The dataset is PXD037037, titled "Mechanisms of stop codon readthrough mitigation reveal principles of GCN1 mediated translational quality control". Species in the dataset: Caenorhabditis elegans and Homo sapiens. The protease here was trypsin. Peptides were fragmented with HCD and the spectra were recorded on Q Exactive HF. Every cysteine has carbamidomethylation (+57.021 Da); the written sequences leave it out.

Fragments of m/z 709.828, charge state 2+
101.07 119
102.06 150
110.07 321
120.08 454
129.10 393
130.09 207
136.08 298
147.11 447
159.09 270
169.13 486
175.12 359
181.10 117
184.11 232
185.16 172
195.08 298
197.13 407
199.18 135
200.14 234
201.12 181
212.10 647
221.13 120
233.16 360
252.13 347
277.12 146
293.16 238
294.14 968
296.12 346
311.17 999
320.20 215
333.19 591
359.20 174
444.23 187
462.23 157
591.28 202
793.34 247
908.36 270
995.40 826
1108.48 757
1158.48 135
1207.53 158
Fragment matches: {"b3": 311.17, "b3-NH3": 294.14, "y8": 995.40, "y9": 1108.48, "b2": 212.10, "y2": 333.19, "PV-CO internal": 169.13, "y1": 147.11, "PV internal": 197.13, "y1-H2O": 129.10, "b2-NH3": 195.08, "y7": 908.36, "immonium W": 159.09, "y6": 793.34, "b3-H2O": 293.16, "a2": 184.11, "y1-NH3": 130.09, "y4": 591.28, "y3-H2O": 444.23, "LS internal": 201.12, "y3": 462.23, "immonium E": 102.06}
Proposed peptides:
* NPVLSDSDEEWK (0.99)
Modifications: none | Explained intensity: 69% | Bond coverage: 9 of 11 | Protein match: TraB domain-containing protein (CELE_F38A5.2, H2KZA2) | Residues: 139-150 | Organism: Caenorhabditis elegans | Precursor neutral mass: 1417.641 Da